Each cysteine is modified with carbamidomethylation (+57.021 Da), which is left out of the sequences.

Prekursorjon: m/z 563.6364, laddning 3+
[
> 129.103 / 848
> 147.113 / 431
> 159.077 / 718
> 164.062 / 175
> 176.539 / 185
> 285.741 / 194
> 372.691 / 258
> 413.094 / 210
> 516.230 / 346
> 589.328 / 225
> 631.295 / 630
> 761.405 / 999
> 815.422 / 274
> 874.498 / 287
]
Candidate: GEGIHHIAITADDIVK (fairly high)
Modified residues: none | Formula: C74H121N21O24 | Error: -1.2 ppm | Bonds covered: 6 of 15 | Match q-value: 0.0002 | Organism: Nitrososphaera viennensis | Neutral mass: 1687.887 Da | Stretches of unproven order: G1-H6, T10-A11, D12-V15
Annotated peaks: 129.103 is y1-H2O; 147.113 is y1; 159.077 is a2; 372.691 is b7++; 589.328 is y5; 631.295 is b6; 761.405 is y7; 815.422 is b8; 874.498 is y8

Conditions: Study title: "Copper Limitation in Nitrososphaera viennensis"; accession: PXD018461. The biological material was derived from Nitrososphaera viennensis EN76. Conditions of this sample: strain: EN76; material: cells; treatment: copper limitation (TETA chelator); time: 13 days; extract: TRIzol protein extract. For digestion, trypsin was used. Mass spectrometer used: Q Exactive Plus. The software merged each recognised isotope cluster into one peak at charge 1.